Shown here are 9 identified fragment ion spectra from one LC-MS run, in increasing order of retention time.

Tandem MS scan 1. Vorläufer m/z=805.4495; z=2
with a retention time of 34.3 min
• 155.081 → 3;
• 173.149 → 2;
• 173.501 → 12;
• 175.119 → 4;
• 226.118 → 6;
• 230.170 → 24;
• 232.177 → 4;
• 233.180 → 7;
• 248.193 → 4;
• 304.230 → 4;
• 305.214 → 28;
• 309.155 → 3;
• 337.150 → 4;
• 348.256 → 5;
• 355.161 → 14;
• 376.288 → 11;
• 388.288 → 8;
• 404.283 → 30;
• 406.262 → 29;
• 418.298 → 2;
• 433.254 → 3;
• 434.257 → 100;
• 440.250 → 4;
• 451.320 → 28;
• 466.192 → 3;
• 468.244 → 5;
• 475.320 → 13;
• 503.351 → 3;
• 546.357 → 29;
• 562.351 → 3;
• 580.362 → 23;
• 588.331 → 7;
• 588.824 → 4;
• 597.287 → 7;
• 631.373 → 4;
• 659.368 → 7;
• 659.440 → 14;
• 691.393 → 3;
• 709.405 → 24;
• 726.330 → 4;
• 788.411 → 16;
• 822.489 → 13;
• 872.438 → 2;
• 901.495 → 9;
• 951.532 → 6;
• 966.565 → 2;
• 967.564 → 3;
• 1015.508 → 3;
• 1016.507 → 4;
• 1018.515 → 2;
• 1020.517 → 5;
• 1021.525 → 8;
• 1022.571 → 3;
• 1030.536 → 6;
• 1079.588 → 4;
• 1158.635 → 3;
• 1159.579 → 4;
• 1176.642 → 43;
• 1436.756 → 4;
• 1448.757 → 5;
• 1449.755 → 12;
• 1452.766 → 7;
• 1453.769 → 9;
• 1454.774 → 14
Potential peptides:
  [+304.2071]-EPGAEIEEK[+304.2071] [confident, 99%]
Elemental formula: C58[13C]14H118N12[15N]4O24; Monoisotopic mass: 1608.8856 Da; Order not fixed by the main ion series: none
Annotated peaks: 155.08 = internal-PG | 226.12 = internal-PGA | 305.21 = tag ion | 355.16 = internal-PGAE | 406.26 = a1 | 434.26 = b1 | 451.32 = y1 | 468.24 = internal-PGAEI | 562.35 = y2-H2O | 580.36 = y2 | 588.33 = b3 | 588.82 = y8 2+ | 597.29 = internal-PGAEIE | 631.37 = a4 | 659.37 = b4 | 691.39 = y3-H2O | 709.41 = y3 | 788.41 = b5 | 822.49 = y4 | 901.50 = b6 | 951.53 = y5 | 1022.57 = y6 | 1030.54 = b7 | 1079.59 = y7 | 1158.64 = y8-H2O | 1159.58 = b8 | 1176.64 = y8

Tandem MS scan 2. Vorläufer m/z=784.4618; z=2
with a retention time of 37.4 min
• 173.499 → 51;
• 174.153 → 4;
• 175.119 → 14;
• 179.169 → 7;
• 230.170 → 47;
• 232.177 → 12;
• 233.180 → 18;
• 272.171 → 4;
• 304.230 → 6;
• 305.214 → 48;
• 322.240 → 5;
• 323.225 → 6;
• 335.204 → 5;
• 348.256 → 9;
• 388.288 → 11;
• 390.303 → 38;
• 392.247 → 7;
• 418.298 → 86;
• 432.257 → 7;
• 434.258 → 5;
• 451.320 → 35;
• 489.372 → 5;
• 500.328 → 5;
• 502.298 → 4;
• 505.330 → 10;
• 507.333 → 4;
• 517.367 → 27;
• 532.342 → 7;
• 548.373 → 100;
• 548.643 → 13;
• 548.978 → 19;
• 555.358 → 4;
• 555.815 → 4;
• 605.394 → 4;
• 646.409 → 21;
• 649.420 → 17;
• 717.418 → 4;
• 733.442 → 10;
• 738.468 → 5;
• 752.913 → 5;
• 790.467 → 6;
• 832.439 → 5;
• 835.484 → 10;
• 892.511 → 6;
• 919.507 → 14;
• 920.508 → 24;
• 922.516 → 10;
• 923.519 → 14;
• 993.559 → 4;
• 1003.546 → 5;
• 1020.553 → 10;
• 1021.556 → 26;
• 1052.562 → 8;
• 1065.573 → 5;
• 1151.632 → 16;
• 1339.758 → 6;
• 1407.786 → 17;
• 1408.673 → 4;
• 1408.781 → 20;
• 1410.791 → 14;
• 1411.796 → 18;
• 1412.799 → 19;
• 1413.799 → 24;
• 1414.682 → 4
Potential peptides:
  [+304.2071]-LVESGETPK[+304.2071] [confident, 99%]
Elemental formula: C57[13C]14H120N12[15N]4O22; Monoisotopic mass: 1566.9114 Da; Order not fixed by the main ion series: none
Annotated peaks: 305.21 = tag ion | 390.30 = a1 | 418.30 = b1 | 451.32 = y1 | 489.37 = a2 | 517.37 = b2 | 548.37 = y2 | 646.41 = b3 | 649.42 = y3 | 733.44 = b4 | 790.47 = b5 | 835.48 = y5 | 919.51 = b6 | 922.52 = y6 | 1020.55 = b7

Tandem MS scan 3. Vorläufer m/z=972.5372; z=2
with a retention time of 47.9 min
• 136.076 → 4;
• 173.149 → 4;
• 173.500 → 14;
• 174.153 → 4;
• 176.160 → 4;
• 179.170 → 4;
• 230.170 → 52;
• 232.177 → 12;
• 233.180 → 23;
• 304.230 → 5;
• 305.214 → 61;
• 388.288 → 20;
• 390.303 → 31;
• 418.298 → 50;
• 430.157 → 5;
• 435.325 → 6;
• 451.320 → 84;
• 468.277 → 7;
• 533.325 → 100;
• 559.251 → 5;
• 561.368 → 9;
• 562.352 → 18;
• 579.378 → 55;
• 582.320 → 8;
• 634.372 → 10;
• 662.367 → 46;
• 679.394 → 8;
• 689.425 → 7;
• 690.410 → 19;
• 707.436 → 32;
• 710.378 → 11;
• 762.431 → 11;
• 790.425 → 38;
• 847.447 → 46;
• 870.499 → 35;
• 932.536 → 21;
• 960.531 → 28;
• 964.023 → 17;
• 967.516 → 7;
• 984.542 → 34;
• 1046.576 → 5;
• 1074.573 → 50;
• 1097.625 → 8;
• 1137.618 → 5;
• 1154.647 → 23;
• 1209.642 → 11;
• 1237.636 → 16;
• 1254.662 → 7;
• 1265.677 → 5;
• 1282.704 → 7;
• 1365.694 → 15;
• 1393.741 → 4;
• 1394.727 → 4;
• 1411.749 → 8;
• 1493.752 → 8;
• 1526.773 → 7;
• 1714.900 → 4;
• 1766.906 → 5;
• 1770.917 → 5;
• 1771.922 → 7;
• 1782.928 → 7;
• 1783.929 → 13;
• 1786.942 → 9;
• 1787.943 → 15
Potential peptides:
  [+304.2071]-LDEQGLNYQQK[+304.2071] [confident, 99%]
Elemental formula: C73[13C]14H140N18[15N]4O27; Monoisotopic mass: 1943.0609 Da; Order not fixed by the main ion series: none
Annotated peaks: 136.08 = Y immonium | 305.21 = tag ion | 390.30 = a1 | 418.30 = b1 | 430.16 = internal-DEQG | 451.32 = y1 | 533.33 = b2 | 561.37 = y2-H2O | 562.35 = y2-NH3 | 579.38 = y2 | 634.37 = a3 | 662.37 = b3 | 689.43 = y3-H2O | 690.41 = y3-NH3 | 707.44 = y3 | 762.43 = a4 | 790.43 = b4 | 847.45 = b5 | 870.50 = y4 | 932.54 = a6 | 960.53 = b6 | 964.02 = precursor-NH3 2+ | 967.52 = y5-NH3 | 984.54 = y5 | 1046.58 = a7 | 1074.57 = b7 | 1097.63 = y6 | 1137.62 = y7-NH3 | 1154.65 = y7 | 1209.64 = a8 | 1237.64 = b8 | 1265.68 = y8-NH3 | 1282.70 = y8 | 1365.69 = b9 | 1393.74 = y9-H2O | 1394.73 = y9-NH3 | 1411.75 = y9 | 1493.75 = b10 | 1526.77 = y10

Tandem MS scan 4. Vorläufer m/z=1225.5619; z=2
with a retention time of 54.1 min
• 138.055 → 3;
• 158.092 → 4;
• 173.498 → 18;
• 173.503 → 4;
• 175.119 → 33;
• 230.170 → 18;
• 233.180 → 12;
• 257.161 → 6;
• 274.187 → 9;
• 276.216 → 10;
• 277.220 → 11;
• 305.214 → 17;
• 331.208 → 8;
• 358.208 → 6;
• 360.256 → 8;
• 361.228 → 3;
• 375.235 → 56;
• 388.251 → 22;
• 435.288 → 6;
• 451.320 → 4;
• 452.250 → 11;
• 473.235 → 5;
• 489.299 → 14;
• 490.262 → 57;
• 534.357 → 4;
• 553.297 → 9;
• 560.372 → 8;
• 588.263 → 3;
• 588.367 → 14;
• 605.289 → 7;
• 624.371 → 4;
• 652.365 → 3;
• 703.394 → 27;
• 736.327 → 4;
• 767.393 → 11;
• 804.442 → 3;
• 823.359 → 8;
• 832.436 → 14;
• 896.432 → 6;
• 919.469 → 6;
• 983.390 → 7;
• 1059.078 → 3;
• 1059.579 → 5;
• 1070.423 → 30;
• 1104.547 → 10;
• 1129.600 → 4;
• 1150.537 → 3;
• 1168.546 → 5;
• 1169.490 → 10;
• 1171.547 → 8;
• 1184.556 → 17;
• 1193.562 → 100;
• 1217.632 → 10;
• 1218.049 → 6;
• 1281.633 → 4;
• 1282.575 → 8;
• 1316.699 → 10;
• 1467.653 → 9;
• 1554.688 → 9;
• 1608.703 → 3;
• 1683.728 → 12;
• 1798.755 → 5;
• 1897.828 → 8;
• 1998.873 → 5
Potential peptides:
  [+304.2071]-M[+15.9949]TVDESGQLVSC[+57.0215]SMDDTVR [confident, 99%]
Elemental formula: C91[13C]7H165N25[15N]2O39S3; Monoisotopic mass: 2449.1096 Da; Order not fixed by the main ion series: G7-Q8
Annotated peaks: 158.09 = y1-NH3 | 175.12 = y1 | 257.16 = y2-NH3 | 274.19 = y2 | 305.21 = tag ion | 358.21 = y3-NH3 | 375.24 = y3 | 452.25 = b1 | 473.24 = y4-NH3 | 489.30 = b2-CH4SO | 490.26 = y4 | 553.30 = b2 | 588.26 = y5-NH3 | 588.37 = b3-CH4SO | 605.29 = y5 | 624.37 = a3 | 652.37 = b3 | 703.39 = b4-CH4SO | 736.33 = y6 | 767.39 = b4 | 823.36 = y7 | 832.44 = b5-CH4SO | 896.43 = b5 | 919.47 = b6-CH4SO | 983.39 = y8 | 1070.42 = y9 | 1104.55 = b8-CH4SO | 1150.54 = b8-H2O | 1168.55 = b8 | 1169.49 = y10 | 1193.56 = precursor-CH4SO 2+ | 1217.63 = b9-CH4SO | 1281.63 = b9 | 1282.58 = y11 | 1316.70 = b10-CH4SO | 1467.65 = y13 | 1554.69 = y14 | 1683.73 = y15 | 1798.76 = y16 | 1897.83 = y17 | 1998.87 = y18

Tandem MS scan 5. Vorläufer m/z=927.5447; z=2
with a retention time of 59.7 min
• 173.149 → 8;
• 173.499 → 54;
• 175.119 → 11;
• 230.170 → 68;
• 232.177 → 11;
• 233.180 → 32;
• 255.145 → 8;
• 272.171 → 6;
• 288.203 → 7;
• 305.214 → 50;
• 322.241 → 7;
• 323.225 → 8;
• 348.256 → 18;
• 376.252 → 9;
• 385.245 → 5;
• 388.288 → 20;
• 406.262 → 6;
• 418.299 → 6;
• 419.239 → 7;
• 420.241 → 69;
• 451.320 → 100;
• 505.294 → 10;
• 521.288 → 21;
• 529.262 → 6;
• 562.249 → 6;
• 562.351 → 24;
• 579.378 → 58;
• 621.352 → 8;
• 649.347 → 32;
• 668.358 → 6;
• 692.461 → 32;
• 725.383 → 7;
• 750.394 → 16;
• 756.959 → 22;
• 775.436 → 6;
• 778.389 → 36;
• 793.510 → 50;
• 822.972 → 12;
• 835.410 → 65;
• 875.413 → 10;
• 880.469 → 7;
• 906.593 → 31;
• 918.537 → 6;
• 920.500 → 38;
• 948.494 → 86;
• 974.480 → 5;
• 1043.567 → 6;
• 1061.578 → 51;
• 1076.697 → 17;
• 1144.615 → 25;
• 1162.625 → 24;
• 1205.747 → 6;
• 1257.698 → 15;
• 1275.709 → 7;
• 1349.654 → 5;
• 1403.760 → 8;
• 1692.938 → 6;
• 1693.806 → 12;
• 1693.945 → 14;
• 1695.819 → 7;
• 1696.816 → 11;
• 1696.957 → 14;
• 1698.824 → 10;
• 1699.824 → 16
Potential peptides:
  [+304.2071]-DTQEGIITIQK[+304.2071] [confident, 99%]
Elemental formula: C69[13C]14H142N16[15N]4O26; Monoisotopic mass: 1853.0755 Da; Order not fixed by the main ion series: none
Annotated peaks: 305.21 = tag ion | 385.25 = internal-GIIT | 420.24 = b1 | 451.32 = y1 | 521.29 = b2 | 562.35 = y2-NH3 | 579.38 = y2 | 621.35 = a3 | 649.35 = b3 | 692.46 = y3 | 750.39 = a4 | 778.39 = b4 | 793.51 = y4 | 835.41 = b5 | 906.59 = y5 | 918.54 = precursor-H2O 2+ | 920.50 = a6 | 948.49 = b6 | 1043.57 = b7-H2O | 1061.58 = b7 | 1076.70 = y7 | 1144.62 = b8-H2O | 1162.63 = b8 | 1205.75 = y8 | 1257.70 = b9-H2O | 1275.71 = b9 | 1403.76 = b10

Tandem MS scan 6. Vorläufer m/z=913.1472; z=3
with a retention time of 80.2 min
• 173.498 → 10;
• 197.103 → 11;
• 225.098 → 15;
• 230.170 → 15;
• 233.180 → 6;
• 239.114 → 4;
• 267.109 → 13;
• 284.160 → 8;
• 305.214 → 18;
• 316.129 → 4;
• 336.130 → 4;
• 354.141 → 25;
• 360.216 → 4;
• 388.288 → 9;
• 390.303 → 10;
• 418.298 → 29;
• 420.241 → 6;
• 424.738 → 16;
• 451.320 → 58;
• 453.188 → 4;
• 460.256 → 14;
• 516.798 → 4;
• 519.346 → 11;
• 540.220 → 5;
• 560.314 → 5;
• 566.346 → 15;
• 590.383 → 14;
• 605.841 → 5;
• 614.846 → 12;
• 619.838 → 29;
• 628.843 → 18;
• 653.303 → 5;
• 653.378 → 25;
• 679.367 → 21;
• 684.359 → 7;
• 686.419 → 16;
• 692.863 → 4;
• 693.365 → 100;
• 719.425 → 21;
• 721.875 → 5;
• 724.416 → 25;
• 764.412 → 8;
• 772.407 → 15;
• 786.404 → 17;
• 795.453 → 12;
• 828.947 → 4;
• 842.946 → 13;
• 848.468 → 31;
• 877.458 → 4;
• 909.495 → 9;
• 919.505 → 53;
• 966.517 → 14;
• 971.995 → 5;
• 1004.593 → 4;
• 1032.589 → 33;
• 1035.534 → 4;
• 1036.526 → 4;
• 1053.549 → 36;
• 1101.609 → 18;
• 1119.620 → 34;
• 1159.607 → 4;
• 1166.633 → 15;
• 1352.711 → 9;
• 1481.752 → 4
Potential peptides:
  [+304.2071]-ITAEEAISHEWISGNAASDK[+304.2071] [confident, 99%]
Elemental formula: C107[13C]14H191N27[15N]4O40; Monoisotopic mass: 2736.4216 Da; Order not fixed by the main ion series: none
Annotated peaks: 197.10 = internal-SH-CO | 225.10 = internal-SH | 239.11 = internal-HE-CO | 267.11 = internal-HE | 305.21 = tag ion | 316.13 = internal-EW | 336.13 = internal-SHE-H2O | 354.14 = internal-SHE | 390.30 = a1 | 418.30 = b1 | 451.32 = y1 | 453.19 = internal-HEW | 519.35 = b2 | 540.22 = internal-SHEW | 566.35 = y2 | 590.38 = b3 | 619.84 = b9-H2O 2+ | 628.84 = b9 2+ | 653.38 = y3 | 684.36 = b10-H2O 2+ | 693.37 = b10 2+ | 719.43 = b4 | 724.42 = y4 | 786.40 = b11 2+ | 795.45 = y5 | 842.95 = b12 2+ | 848.47 = b5 | 877.46 = b13-H2O 2+ | 909.50 = y6 | 919.51 = b6 | 966.52 = y7 | 972.00 = b15 2+ | 1004.59 = a7 | 1032.59 = b7 | 1035.53 = y8-H2O | 1036.53 = y8-NH3 | 1053.55 = y8 | 1101.61 = b8-H2O | 1119.62 = b8 | 1166.63 = y9 | 1352.71 = y10 | 1481.75 = y11

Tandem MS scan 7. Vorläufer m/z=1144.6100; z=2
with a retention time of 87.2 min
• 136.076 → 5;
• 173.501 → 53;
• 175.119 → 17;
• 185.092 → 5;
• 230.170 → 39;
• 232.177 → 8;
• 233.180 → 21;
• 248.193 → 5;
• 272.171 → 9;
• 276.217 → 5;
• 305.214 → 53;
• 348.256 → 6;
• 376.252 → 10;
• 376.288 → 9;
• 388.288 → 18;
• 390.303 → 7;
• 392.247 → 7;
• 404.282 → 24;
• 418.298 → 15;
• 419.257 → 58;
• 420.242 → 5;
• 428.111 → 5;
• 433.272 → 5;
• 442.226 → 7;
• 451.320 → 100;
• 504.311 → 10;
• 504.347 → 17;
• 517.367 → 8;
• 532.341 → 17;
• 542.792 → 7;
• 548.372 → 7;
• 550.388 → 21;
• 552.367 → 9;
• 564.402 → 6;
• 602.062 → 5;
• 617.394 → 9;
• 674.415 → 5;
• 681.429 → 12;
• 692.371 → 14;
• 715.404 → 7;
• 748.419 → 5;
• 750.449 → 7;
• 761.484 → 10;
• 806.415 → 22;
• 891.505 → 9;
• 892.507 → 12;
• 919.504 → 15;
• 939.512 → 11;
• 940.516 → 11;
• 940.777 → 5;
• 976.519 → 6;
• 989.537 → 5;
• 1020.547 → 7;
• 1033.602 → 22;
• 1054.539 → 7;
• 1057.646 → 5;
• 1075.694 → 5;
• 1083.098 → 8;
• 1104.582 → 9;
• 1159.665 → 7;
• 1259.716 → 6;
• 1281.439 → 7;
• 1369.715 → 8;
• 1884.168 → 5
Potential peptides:
  [+304.2071]-NIC[+57.0215]NITTLDEEMVK[+304.2071] [confident, 99%]
Elemental formula: C85[13C]14H168N20[15N]4O32S2; Monoisotopic mass: 2287.2049 Da; Order not fixed by the main ion series: T7-L8
Annotated peaks: 305.21 = tag ion | 419.26 = b1 | 451.32 = y1 | 504.35 = a2 | 532.34 = b2 | 550.39 = y2 | 681.43 = y3 | 692.37 = b3 | 806.42 = b4 | 891.51 = a5 | 919.50 = b5 | 939.51 = y5 | 940.52 = y5 M+1 | 1020.55 = b6 | 1054.54 = y6 | 1369.72 = y9

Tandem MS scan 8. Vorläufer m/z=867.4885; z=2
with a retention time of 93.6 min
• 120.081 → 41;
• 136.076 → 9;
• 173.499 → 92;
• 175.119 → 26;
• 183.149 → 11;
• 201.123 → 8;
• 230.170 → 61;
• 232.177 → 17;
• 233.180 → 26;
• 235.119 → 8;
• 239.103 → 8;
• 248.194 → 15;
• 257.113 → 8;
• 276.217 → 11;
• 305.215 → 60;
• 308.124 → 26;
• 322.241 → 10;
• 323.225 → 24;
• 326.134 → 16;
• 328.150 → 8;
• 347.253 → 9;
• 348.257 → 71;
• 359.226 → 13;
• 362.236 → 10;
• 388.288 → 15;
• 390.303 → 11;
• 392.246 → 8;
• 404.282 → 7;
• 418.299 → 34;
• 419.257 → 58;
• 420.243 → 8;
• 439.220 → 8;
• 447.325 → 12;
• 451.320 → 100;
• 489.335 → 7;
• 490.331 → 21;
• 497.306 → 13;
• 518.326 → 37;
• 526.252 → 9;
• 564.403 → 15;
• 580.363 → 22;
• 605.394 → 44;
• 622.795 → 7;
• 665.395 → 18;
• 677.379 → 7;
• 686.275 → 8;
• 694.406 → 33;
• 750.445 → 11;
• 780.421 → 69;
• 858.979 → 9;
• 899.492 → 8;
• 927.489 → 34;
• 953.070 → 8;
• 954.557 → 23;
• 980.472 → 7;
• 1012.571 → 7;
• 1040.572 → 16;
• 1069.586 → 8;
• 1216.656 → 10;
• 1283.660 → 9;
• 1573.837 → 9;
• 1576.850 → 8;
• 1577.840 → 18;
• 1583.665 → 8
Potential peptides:
  [+304.2071]-NVFDFLNEK[+304.2071] [confident, 99%]
Elemental formula: C68[13C]14H126N14[15N]4O22; Monoisotopic mass: 1732.9645 Da; Order not fixed by the main ion series: none
Annotated peaks: 120.08 = F immonium | 305.22 = tag ion | 419.26 = b1 | 451.32 = y1 | 490.33 = a2 | 518.33 = b2 | 580.36 = y2 | 665.40 = b3 | 677.38 = y3-NH3 | 694.41 = y3 | 780.42 = b4 | 858.98 = precursor-NH3 2+ | 899.49 = a5 | 927.49 = b5 | 954.56 = y5 | 1040.57 = b6 | 1069.59 = y6 | 1216.66 = y7 | 1283.66 = b8

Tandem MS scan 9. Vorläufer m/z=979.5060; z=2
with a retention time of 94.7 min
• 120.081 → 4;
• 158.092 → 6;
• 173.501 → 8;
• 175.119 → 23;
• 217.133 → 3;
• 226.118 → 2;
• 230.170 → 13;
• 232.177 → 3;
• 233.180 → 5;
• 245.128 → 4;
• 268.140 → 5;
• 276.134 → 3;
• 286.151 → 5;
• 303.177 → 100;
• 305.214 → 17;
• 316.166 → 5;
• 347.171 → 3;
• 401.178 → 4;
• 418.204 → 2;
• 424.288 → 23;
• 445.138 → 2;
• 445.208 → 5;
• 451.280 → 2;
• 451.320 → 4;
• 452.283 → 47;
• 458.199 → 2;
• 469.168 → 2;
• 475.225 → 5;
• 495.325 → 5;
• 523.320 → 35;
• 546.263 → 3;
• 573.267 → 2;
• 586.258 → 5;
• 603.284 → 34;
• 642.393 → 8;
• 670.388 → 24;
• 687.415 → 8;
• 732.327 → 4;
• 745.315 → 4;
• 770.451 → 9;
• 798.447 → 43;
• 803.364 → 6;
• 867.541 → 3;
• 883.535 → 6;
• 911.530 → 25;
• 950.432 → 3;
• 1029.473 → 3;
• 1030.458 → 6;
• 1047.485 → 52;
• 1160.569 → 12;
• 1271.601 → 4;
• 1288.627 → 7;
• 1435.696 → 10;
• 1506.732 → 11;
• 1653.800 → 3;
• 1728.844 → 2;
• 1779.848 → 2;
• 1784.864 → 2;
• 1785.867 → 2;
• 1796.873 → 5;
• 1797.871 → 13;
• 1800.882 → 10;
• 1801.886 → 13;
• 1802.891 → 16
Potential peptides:
  [+304.2071]-FAFQLPFAEGAGDGAR [confident, 99%]
Elemental formula: C84[13C]7H133N21[15N]2O25; Monoisotopic mass: 1957.0019 Da; Order not fixed by the main ion series: G14-A15
Annotated peaks: 120.08 = F immonium | 158.09 = y1-NH3 | 175.12 = y1 | 217.13 = internal-PF-CO | 245.13 = internal-PF | 276.13 = internal-FQ | 286.15 = y3-NH3 | 303.18 = y3 | 305.21 = tag ion | 316.17 = internal-PFA | 347.17 = internal-AFQ | 401.18 = y4-NH3 | 418.20 = y4 | 424.29 = a1 | 445.21 = internal-PFAE | 452.28 = b1 | 458.20 = y5-NH3 | 475.23 = y5 | 495.33 = a2 | 523.32 = b2 | 546.26 = y6 | 573.27 = internal-PFAEGA | 586.26 = y7-NH3 | 603.28 = y7 | 642.39 = a3 | 670.39 = b3 | 732.33 = y8 | 770.45 = a4 | 798.45 = b4 | 803.36 = y9 | 883.54 = a5 | 911.53 = b5 | 950.43 = y10 | 1029.47 = y11-H2O | 1030.46 = y11-NH3 | 1047.49 = y11 | 1160.57 = y12 | 1271.60 = y13-NH3 | 1288.63 = y13 | 1435.70 = y14 | 1506.73 = y15

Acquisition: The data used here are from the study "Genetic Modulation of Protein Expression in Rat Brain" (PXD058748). Derived from Rattus norvegicus. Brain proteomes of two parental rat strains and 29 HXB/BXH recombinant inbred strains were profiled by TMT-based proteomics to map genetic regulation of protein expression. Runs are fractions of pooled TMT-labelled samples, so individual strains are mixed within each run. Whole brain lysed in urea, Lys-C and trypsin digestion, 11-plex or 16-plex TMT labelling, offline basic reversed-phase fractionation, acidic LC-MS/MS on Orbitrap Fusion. Experimental condition: material: whole brain. The digesting enzyme was trypsin. Tandem mass spectra were obtained on Orbitrap Fusion by means of HCD fragmentation.